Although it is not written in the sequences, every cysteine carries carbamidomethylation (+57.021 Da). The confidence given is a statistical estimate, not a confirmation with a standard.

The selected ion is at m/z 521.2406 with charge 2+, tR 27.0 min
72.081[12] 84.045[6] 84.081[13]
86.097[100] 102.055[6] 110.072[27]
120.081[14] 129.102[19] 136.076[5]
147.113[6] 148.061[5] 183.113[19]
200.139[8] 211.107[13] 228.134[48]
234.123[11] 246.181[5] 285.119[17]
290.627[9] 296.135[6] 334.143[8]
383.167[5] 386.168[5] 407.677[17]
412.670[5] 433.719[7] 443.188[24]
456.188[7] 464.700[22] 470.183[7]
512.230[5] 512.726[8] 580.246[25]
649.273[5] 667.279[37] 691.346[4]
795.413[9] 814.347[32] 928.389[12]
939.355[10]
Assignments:
y_1	148.06
y_2	285.12
y_3	386.17
y_4	443.19
y_5	580.25
y_5++	290.63
y_6	667.28
y_6++	334.14
y_7	814.35
y_7++	407.68
y_8	928.39
y_8++	464.70
b_2	228.13
y_6-H2O	649.27
y_8-NH3++	456.19
b_2-NH3	211.11
a_2	200.14
precursor-H2O++	512.23
precursor-NH3++	512.73
internal HGT	296.14
internal SHGT	383.17
immonium E-H2O	84.05
immonium L/I	86.10
immonium E	102.06
immonium H	110.07
immonium F	120.08
Call: LNFSHGTHE, 99%
PTMs: none
Bond coverage: 8 of 8
Species: Homo sapiens
Measured neutral mass: 1040.467 Da
Residues whose order the peaks leave open: none

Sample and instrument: Biological source: Homo sapiens. Sample conditions: material: lung tissue; clinical group: lung adenocarcinoma tumor; method: nanoLC-MS/MS, Q Exactive Plus, data-dependent, label-free. Fragmentation: HCD.